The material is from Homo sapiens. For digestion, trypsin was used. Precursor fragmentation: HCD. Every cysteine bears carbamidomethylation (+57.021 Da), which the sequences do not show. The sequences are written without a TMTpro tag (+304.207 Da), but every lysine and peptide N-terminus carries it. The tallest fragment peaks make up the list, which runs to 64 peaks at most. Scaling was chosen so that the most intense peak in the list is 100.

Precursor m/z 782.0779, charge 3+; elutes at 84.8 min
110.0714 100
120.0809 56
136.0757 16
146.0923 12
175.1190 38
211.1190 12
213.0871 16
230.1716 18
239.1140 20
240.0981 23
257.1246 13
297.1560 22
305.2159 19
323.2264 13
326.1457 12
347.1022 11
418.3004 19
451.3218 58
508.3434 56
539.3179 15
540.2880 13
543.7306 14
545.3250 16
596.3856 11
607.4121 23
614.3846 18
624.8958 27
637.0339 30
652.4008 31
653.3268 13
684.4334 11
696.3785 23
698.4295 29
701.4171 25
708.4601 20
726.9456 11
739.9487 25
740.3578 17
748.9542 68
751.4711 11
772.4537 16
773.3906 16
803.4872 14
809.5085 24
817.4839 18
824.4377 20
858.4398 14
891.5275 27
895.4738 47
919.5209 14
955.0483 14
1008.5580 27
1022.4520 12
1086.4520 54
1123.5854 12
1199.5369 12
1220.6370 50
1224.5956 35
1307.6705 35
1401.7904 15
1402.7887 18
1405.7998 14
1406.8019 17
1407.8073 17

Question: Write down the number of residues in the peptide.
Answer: Peptide length = 15 residues.

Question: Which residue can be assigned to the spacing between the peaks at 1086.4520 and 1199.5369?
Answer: A difference of 113.0849 is observed; it matches leucine or isoleucine (L/I), residue mass 113.0841.

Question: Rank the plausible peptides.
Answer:
* M(+15.99)NSSCADILLFASYK 99%

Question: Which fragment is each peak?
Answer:
| m/z | ion |
|---|---|
| 451.3218 | y1 |
| 120.0809 | Imm-F |
| 1086.4520 | b7 |
| 701.4171 | y3 |
| 305.2159 | intact tag |
| 614.3846 | y2 |
| 740.3578 | b4 |
| 772.4537 | y4 |
| 136.0757 | Imm-Y |
| 919.5209 | y5 |
| 653.3268 | b3 |
| 1199.5369 | b8 |
| 1022.4520 | b7-CH4SO |

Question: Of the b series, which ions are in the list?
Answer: b3, b4, b7 and b8.